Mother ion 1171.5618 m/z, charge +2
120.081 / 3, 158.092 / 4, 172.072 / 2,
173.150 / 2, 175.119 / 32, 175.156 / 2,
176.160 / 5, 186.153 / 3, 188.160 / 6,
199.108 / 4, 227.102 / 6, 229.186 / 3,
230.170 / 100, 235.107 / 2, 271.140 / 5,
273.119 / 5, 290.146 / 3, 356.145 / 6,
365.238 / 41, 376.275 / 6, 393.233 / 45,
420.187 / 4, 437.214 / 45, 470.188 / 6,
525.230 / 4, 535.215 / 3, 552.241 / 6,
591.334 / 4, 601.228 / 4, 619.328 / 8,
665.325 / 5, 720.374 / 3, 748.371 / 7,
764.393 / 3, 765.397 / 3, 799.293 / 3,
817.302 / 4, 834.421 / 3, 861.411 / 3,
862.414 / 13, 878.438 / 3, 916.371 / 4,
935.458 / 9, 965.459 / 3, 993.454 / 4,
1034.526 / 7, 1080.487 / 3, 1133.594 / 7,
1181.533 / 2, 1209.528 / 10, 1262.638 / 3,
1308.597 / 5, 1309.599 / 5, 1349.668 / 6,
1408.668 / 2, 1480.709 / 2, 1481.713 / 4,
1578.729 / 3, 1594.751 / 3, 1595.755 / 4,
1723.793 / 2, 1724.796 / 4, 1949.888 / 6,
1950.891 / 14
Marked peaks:
175.119 y1
290.146 y2
437.214 y3
552.241 y4
665.325 y5
764.393 y6
878.438 y7
935.458 y8
1034.526 y9
1133.594 y10
1262.638 y11
1349.668 y12
1480.709 y13
1594.751 y14
1723.793 y15
1949.888 y17
393.233 b1
619.328 b3
748.371 b4
862.414 b5
993.454 b6
1080.487 b7
1209.528 b8
1308.597 b9
1578.729 b12
158.092 y1-NH3
273.119 y2-NH3
420.187 y3-NH3
535.215 y4-NH3
861.411 y7-NH3
365.238 a1
591.334 a3
720.374 a4
834.421 a5
965.459 a6
1181.533 a8
172.072 GN internal
199.108 PE-CO internal
227.102 PE internal
271.140 VGN internal
356.145 PEE internal
470.188 PEEN internal
601.228 PEENM internal
120.081 F immonium
230.170 whole tag
1309.599 b9 isotope
1481.713 y13 isotope
1595.755 y14 isotope
1724.796 y15 isotope
Interpretation: [+229.1629]-YPEENMSEVVGNVLDFDR (99%)
Mods: a TMT 6/10/11-plex tag on the N-terminus; Elemental formula: C99[13C]4H157N24[15N]O35S; Theoretical neutral mass: 2341.1099 Da; Precursor mass error: -0.4 ppm; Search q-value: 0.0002; Order not fixed by the main ion series: P2-E3

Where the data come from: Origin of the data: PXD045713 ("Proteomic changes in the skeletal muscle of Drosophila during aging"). Species sampled: Drosophila melanogaster. Experimental condition: run type: fraction series; strain: w1118; material: thorax (skeletal muscle), male; mixed conditions: age 1 week and 8 weeks; fraction: 11. The enzyme used for digestion was trypsin. Spectra from Orbitrap Fusion, fragmentation method HCD.